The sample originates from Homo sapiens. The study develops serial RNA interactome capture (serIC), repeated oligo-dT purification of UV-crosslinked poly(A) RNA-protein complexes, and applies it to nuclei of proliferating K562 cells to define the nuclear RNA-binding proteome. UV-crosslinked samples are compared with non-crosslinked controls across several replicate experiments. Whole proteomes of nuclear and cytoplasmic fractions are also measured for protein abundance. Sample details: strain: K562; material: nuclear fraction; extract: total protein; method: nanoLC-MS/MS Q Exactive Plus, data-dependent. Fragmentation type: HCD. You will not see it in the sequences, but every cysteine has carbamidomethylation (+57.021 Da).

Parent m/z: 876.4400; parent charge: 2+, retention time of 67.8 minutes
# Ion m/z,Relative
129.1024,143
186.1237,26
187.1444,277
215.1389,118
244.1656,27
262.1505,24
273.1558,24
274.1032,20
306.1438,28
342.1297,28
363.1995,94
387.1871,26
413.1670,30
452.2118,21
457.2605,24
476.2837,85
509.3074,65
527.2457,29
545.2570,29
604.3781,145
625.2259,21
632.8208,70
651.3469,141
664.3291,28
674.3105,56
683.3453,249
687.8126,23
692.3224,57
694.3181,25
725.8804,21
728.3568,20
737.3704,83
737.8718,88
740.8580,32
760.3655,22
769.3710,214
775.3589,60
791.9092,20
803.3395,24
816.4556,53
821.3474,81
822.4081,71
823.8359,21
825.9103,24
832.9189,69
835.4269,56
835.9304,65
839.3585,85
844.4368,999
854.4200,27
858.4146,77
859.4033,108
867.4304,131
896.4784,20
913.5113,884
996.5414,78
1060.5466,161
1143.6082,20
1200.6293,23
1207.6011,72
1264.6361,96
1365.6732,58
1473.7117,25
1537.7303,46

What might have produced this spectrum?
  TLGDTGFM[+15.9949]PPDKITRS, probability 99%

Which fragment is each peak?
a2 (187.1444) | b2 (215.1389) | a3 (244.1656) | y2 (262.1505) | int. GDT (274.1032) | int. TGF (306.1438) | y3 (363.1995) | b4 (387.1871) | y8²⁺ (457.2605) | y4 (476.2837) | b6-H2O (527.2457) | b6 (545.2570) | y5 (604.3781) | y11²⁺ (632.8208) | y12-CH4SO²⁺ (651.3469) | a7 (664.3291) | b7-H2O (674.3105) | y12²⁺ (683.3453) | b7 (692.3224) | y14-CH4SO²⁺ (737.3704) | y14-CH4SO²⁺ 13C (737.8718) | y13²⁺ (740.8580) | y14-H2O²⁺ (760.3655) | y14²⁺ (769.3710) | b8-CH4SO (775.3589) | y7 (816.4556) | b8-H2O (821.3474) | y15²⁺ (825.9103) | b8 (839.3585) | precursor-CH4SO²⁺ (844.4368) | precursor-H2O²⁺ (867.4304) | y8-NH3 (896.4784) | y8 (913.5113) | y9-CH4SO (996.5414) | y9 (1060.5466) | y10-CH4SO (1143.6082) | y11-CH4SO (1200.6293) | y11 (1264.6361) | y12 (1365.6732) | y14 (1537.7303)

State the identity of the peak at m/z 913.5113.
m/z 913.5113 is assigned as y8, that is, the last 8 residues (PPDKITRS), charge 1+.